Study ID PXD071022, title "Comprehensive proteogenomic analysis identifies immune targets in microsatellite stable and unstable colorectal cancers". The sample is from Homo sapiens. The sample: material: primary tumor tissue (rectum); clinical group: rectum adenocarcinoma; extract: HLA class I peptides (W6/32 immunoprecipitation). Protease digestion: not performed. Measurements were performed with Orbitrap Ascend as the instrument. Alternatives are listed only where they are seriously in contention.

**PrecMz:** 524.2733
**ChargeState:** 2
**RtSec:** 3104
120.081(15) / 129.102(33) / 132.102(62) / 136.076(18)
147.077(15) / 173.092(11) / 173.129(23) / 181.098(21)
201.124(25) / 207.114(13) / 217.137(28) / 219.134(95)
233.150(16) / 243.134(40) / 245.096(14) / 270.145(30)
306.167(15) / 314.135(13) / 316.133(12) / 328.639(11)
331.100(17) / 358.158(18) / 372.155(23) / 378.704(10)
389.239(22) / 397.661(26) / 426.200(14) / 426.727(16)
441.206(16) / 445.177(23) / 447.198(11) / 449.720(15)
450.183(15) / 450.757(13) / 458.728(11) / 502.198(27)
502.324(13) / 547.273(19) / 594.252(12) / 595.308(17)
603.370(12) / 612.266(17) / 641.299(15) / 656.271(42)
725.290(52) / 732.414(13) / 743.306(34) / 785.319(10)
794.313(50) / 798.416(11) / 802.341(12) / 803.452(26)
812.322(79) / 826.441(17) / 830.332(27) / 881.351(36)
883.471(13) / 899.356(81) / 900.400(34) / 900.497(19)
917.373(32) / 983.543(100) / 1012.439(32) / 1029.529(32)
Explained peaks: 132.102: y1; 243.134: y2-H2O; 803.452: y7; 445.177: b4; 389.239: y3; 181.098: b2-CH4SO; 900.497: y8; 595.308: b6-CH4SO; 641.299: b6-H2O; 449.720: b8-H2O^2; 245.096: b2; 732.414: y6; 502.324: y4; 450.757: y8^2; 883.471: y8-NH3; 316.133: b3; 603.370: y5; 458.728: b8^2
Proposed sequence: M(+15.99)PAETIKEL - very strong
Molecular formula: C45H78N10O16S
Matched intensity: 22%
Source protein: Protein bicaudal C homolog 1 (BICC1, Q9H694)
Location: 767-775
Stretches of unproven order: K7-E8
Probable co-eluting peptide: MPDTGPGSSSL, charge 2, m/z 524.74; its peaks: 219.134: y2; 306.167: y3; 502.198: b5; 547.273: y6; 656.271: b7; 743.306: b8; 830.332: b9; 917.373: b10